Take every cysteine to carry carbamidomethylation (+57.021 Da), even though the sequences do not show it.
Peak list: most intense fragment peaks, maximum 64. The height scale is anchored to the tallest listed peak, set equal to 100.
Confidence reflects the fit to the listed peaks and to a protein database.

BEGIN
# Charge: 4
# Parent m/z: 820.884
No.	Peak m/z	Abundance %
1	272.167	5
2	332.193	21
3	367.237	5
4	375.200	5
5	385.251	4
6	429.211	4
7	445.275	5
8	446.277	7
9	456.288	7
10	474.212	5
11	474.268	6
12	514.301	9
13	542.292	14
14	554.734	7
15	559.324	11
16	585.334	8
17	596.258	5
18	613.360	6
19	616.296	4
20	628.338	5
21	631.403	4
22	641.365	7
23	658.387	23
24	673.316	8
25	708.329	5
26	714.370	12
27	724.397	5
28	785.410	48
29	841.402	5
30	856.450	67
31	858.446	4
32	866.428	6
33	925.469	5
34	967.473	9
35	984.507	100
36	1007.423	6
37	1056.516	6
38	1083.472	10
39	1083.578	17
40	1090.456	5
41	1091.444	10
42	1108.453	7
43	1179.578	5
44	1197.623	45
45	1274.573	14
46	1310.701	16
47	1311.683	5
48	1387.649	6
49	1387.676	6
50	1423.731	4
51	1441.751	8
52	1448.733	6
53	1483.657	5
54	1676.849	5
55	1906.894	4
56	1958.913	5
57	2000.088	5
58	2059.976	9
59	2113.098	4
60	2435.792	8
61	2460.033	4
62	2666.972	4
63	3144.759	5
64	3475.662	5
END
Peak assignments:
* 925.469 = y8
* 1056.516 = y9 +M
* 1274.573 = y11 +SM
* 1387.676 = y12 +L
* 1958.913 = y18
* 2059.976 = y19 +T
* 1007.423 = b9
* 1108.453 = b10 +T
* 554.734 = b10²⁺
* 1090.456 = b10-H2O
* 1091.444 = b10-NH3
Matches:
1) MM[+15.9949]VDKDGDVTITNDGATILSMMDVDHQIAK (0.65)
2) M[+15.9949]MVDKDGDVTITNDGATILSMMDVDHQIAK (0.25)
Organism: Mus musculus

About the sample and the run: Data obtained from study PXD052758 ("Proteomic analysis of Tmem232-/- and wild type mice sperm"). The biological material was derived from Mus musculus. Sample details: material: sperm from caudal epididymis; time: 8 weeks old; multiplexed genotypes: Tmem232 knockout and wild type. The digesting enzyme was trypsin. What were the spectra measured on? timsTOF Pro. Peaks come from MaxQuant's processed lists, in which most multiply charged fragments are given as 1+.